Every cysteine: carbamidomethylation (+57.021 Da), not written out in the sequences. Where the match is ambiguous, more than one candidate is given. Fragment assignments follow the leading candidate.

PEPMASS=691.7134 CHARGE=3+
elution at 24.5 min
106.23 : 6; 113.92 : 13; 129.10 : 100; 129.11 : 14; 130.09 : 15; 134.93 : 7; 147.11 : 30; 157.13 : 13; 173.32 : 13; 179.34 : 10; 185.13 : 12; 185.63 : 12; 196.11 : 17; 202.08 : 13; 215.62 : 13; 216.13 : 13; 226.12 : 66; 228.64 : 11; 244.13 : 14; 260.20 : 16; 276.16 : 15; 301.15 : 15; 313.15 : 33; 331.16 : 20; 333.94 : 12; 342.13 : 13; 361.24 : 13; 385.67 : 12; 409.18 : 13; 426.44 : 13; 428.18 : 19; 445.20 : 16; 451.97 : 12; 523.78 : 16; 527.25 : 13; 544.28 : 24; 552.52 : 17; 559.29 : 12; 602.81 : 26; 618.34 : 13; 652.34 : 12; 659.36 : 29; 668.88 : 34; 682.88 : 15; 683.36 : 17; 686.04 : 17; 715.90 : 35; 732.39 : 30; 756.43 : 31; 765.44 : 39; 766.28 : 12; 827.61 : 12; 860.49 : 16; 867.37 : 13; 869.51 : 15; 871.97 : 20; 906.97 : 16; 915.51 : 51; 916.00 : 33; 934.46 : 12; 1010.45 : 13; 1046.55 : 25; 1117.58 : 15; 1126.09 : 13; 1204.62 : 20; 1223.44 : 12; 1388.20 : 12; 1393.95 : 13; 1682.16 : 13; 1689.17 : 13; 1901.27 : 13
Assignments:
y1 147.11
y2 260.20
y3 361.24
y5 618.34
y6 732.39
y7 860.49
y9 1046.55
y9^2 523.78
y10 1117.58
y10^2 559.29
y11 1204.62
y11^2 602.81
y12^2 659.36
y13^2 715.90
y14^2 765.44
y16^2 871.97
y17^2 915.51
b2 244.13
b3 331.16
b4 445.20
b5 544.28
b7 756.43
b8 869.51
y1-H2O 129.10
y1-NH3 130.09
y17-NH3^2 906.97
b2-H2O 226.12
b3-H2O 313.15
b4-NH3 428.18
b5-NH3 527.25
a2 216.13
p-NH3^3 686.04
internal-SN 202.08
internal-SNV 301.15
ID: [Formyl]-SKSNVVLLSAGEKNEQTIK
How sure: highly likely
PTMs: formylation on the N-terminus
Chemical formula: C88H153N25O32
Calculated mass: 2072.1113 Da
Precursor mass error: +3.4 ppm
Share of listed intensity explained: 62%
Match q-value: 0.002
Protein: B-lymphocyte antigen CD20 (Ms4a1, P19437)
Position in protein: 217-235
Species: Mus musculus
Order not shown by the fragments: S1-K2, G11-E12, E15-Q16

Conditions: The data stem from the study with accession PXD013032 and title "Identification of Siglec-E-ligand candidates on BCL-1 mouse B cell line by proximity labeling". The material is from Mus musculus. The study sought protein ligands of the glycan-binding receptor Siglec-E on the mouse B cell line BCL-1, which carries disialic acid. Cells were proximity-labelled with biotin-tyramide using a Siglec-E-Fc fusion plus peroxidase-conjugated anti-FLAG, with TREM1-Fc as a negative control bait. Biotinylated proteins were captured, separated by SDS-PAGE and cut into five gel areas. The sample: strain: BCL-1; material: B cell line cells; treatment: Siglec-E-Fc bait; extract: streptavidin-enriched biotinylated proteins; fraction: gel area 5. Proteins were digested with trypsin. Acquisition details: instrument Orbitrap Fusion, fragmentation HCD.